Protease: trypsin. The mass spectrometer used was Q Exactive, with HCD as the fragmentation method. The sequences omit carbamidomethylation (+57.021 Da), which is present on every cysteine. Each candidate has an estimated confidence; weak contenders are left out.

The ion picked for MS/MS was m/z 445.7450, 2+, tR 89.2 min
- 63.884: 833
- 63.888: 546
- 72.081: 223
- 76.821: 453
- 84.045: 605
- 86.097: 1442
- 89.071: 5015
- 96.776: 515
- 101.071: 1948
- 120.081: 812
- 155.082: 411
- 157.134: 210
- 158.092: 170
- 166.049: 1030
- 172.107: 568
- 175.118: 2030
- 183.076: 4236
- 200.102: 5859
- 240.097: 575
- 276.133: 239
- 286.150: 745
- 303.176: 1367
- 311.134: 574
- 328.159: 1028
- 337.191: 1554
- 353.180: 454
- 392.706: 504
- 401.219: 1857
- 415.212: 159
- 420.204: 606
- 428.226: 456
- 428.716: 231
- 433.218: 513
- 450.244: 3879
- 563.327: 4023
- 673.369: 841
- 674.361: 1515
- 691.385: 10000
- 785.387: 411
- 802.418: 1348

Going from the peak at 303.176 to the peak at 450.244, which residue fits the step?
Taking the difference yields 147.068, in agreement with phenylalanine (F), residue mass 147.068.

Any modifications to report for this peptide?
No modification to report.

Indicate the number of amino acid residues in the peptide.
7 residues.

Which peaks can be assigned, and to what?
175.118: y(1)
303.176: y(2)
450.244: y(3)
563.327: y(4)
691.385: y(5)
200.102: b(2)
328.159: b(3)
158.092: y(1)-NH3
286.150: y(2)-NH3
433.218: y(3)-NH3
674.361: y(5)-NH3
802.418: y(6)-NH3
183.076: b(2)-NH3
311.134: b(3)-NH3
172.107: a(2)
276.133: int FQ
84.045: imm. Q-NH3
86.097: imm. L/I
101.071: imm. Q
120.081: imm. F

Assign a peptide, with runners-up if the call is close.
- AQQLFQR - confident, 99%

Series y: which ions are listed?
y1, y2, y3, y4 and y5.

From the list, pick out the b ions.
b2 and b3.

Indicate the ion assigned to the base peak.
Ion y(5) is the peak at m/z 691.385: the last 5 residues (QLFQR), charge 1+.